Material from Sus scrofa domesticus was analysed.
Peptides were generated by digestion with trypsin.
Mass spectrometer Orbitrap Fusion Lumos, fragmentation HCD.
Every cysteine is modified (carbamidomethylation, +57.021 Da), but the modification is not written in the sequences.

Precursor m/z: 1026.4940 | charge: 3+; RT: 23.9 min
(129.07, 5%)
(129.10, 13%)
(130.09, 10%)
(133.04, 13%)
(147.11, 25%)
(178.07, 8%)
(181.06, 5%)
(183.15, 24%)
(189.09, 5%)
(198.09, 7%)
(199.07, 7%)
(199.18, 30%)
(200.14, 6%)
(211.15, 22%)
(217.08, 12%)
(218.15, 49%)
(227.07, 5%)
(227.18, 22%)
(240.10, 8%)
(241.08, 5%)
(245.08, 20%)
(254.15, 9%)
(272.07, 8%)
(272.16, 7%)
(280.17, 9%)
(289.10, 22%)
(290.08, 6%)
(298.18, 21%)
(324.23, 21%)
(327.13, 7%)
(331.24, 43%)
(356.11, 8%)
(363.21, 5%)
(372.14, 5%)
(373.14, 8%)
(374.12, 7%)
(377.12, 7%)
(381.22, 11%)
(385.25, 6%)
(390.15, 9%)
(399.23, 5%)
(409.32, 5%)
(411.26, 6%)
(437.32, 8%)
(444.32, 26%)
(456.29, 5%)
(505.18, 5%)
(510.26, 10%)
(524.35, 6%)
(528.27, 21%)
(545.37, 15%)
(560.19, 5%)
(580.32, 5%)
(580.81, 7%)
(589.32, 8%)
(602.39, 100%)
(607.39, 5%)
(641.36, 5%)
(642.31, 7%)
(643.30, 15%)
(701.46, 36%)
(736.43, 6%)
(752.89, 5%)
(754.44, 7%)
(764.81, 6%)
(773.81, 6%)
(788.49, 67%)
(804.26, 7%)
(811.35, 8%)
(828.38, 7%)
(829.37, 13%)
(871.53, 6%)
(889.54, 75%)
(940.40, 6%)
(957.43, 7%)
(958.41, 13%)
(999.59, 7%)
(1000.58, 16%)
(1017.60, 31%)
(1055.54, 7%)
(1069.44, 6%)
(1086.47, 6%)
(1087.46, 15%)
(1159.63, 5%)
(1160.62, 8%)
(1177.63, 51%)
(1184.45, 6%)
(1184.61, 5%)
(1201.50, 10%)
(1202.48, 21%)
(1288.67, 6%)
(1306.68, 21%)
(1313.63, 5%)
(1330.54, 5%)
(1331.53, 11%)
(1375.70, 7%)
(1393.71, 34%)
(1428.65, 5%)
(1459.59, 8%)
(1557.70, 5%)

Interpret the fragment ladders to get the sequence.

The 3+ precursor ion, m/z 1026.4940, has neutral mass 3076.460 Da.

y series (read from the C-terminus; start 19.018, water plus a proton):
y1 147.11: +128.09 = K
y2 218.15: +71.04 = A
y3 331.24: +113.09 = L/I
y4 444.32: +113.08 = L/I
y5 545.37: +101.05 = T
y6 602.39: +57.02 = G
y7 701.46: +99.07 = V
y8 788.49: +87.03 = S
y9 889.54: +101.05 = T
y10 1017.60: +128.06 = Q
y11 1177.63: +160.03 = C(+57.02)
y12 1306.68: +129.05 = E
y13 1393.71: +87.03 = S
From the final y ion to the full peptide (MH+): 1683.76 = a gap, left open

b-ion series, N-terminus onward, starting at 1.007 (a proton):
b2 227.18: +226.17 = perhaps L/I + L/I
b3 324.23: +97.05 = P
b4 437.32: +113.09 = L/I
b5 524.35: +87.03 = S
b7 754.44: +230.09 = perhaps E + T, or M + V (order unknown)

Joining the ladders at b 754.44 and y 1393.71: 930.32 = a gap, left open

What the steps support is {226.17}PLS{230.09}{930.32}SECQTSVGTLLAK; they leave the rest open. Any L could be I.

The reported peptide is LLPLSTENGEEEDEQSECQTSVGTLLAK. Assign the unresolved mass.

The gap of 226.17 is LL, calculated 226.168.
The gap of 230.09 is TE, calculated 230.090.
The gap of 930.32 is NGEEEDEQ, calculated 930.320.
Whole peptide: calculated 3076.439 Da, measured 3076.460.

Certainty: 99%
Assigned peaks: 129.10 -> y1-H2O, 130.09 -> y1-NH3, 133.04 -> Imm-C(cam), 147.11 -> y1, 183.15 -> int. LP-CO, 189.09 -> int. ST, 199.07 -> int. SE-H2O, 199.18 -> a2, 200.14 -> y2-H2O, 211.15 -> int. LP, 217.08 -> int. SE, 218.15 -> y2, 227.07 -> int. ED-H2O, 227.18 -> b2, 245.08 -> int. ED, 254.15 -> int. GTL-H2O, 272.07 -> int. EC-H2O, 272.16 -> int. GTL, 280.17 -> int. PLS-H2O, 289.10 -> int. CQ, 290.08 -> int. EC, 298.18 -> int. PLS, 324.23 -> b3, 331.24 -> y3, 356.11 -> int. EED-H2O, 372.14 -> int. CQT-H2O, 373.14 -> int. DEQ, 374.12 -> int. EED, 377.12 -> int. SEC, 385.25 -> int. GTLL, 390.15 -> int. CQT, 399.23 -> int. PLST, 409.32 -> a4, 411.26 -> int. LPLS, 437.32 -> b4, 444.32 -> y4, 505.18 -> int. QSEC, 524.35 -> b5, 528.27 -> int. PLSTE, 545.37 -> y5, 580.32 -> y11-H2O++, 580.81 -> y11-NH3++, 589.32 -> y11++, 602.39 -> y6, 607.39 -> b6-H2O, 642.31 -> int. PLSTEN, 701.46 -> y7, 736.43 -> b7-H2O, 754.44 -> b7, 788.49 -> y8, 871.53 -> y9-H2O, 889.54 -> y9, 999.59 -> y10-H2O, 1000.58 -> y10-NH3, 1017.60 -> y10, 1159.63 -> y11-H2O, 1177.63 -> y11, 1288.67 -> y12-H2O, 1306.68 -> y12, 1375.70 -> y13-H2O, 1393.71 -> y13